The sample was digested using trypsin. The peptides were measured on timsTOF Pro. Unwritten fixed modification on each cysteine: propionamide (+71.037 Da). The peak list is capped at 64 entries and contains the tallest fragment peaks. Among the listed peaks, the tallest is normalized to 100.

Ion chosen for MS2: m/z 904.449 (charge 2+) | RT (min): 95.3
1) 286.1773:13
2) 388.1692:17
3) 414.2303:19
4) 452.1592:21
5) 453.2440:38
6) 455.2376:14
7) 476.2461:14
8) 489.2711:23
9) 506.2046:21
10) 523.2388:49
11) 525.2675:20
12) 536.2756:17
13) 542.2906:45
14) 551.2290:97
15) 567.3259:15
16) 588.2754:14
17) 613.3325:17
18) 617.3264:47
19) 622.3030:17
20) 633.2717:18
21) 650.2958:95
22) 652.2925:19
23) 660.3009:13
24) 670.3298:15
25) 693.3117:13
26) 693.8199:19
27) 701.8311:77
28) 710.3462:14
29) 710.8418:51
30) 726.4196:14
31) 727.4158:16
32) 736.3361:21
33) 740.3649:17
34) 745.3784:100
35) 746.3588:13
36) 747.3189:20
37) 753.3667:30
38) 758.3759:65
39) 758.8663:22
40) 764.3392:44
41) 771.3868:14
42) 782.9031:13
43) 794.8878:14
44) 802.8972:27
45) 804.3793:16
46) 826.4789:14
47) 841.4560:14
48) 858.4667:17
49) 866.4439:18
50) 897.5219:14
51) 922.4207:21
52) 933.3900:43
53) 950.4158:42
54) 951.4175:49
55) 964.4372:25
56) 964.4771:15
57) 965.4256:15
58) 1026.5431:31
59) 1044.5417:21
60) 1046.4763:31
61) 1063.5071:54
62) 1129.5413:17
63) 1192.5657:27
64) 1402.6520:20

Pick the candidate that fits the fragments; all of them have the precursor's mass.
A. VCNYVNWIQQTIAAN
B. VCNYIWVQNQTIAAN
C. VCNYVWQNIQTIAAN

Candidate A: VCNYVNWIQQTIAAN.

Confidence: confident
Fragment assignments:
m/z 489.2711: y5+
m/z 617.3264: y6+
m/z 745.3784: y7+
m/z 858.4667: y8+
m/z 1044.5417: y9+
m/z 388.1692: b3+
m/z 551.2290: b4+
m/z 650.2958: b5+
m/z 764.3392: b6+
m/z 950.4158: b7+
m/z 1063.5071: b8+
m/z 841.4560: y8-NH3+
m/z 1026.5431: y9-H2O+
m/z 633.2717: b5-NH3+
m/z 747.3189: b6-NH3+
m/z 933.3900: b7-NH3+
m/z 1046.4763: b8-NH3+
m/z 1402.6520: b11-H2O+
m/z 622.3030: a5+
m/z 922.4207: a7+
m/z 286.1773: internal-TIA
m/z 452.1592: internal-CNY
m/z 951.4175: b7+ iso1